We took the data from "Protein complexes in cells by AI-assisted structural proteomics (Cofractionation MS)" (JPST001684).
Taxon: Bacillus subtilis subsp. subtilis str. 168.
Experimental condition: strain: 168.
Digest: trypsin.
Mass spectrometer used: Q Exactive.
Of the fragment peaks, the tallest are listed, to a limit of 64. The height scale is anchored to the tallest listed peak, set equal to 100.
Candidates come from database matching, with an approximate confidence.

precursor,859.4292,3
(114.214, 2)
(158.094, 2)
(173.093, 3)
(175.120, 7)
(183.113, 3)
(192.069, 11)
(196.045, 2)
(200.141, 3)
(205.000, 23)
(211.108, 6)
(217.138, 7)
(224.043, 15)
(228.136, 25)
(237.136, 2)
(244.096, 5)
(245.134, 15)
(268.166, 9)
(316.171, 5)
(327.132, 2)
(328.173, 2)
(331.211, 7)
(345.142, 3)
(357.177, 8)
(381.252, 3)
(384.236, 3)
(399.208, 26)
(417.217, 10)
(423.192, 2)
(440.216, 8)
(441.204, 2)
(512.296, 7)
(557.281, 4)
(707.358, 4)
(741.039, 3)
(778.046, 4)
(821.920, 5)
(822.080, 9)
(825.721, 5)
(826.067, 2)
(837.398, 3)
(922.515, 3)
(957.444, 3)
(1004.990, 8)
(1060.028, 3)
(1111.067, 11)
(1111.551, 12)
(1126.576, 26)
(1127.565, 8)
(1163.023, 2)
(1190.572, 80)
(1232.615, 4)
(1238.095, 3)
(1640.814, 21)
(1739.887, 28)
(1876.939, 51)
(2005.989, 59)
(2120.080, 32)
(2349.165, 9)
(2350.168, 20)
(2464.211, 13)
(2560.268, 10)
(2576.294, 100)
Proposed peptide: LNETIEHVTQLADRYEFGEVGR (90%)
PTMs: none; Monoisotopic mass: 2575.2667 Da; Error: -0.4 ppm; Intensity explained: 47%; Backbone bonds with an ion: 9 of 21; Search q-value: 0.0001; Taxon: Bacillus subtilis; Precursor neutral mass: 2575.266 Da; Order taken from the database: L1-N2, T9-E19, V20-G21
What each peak is: p (2576.29), y17 (2005.99), y16 (1876.94), y15 (1739.89), b2 (228.14), y14 (1640.81), y20 13C (2350.17), y20 (2349.17), b4-18 (440.22), b3 (357.18), y1 (175.12), y3 (331.21), b2-17 (211.11), y18^2 (1060.03), internal NET (345.14), a2 (200.14), b4-17 (441.20), internal NET-18 (327.13), y1-17 (158.09)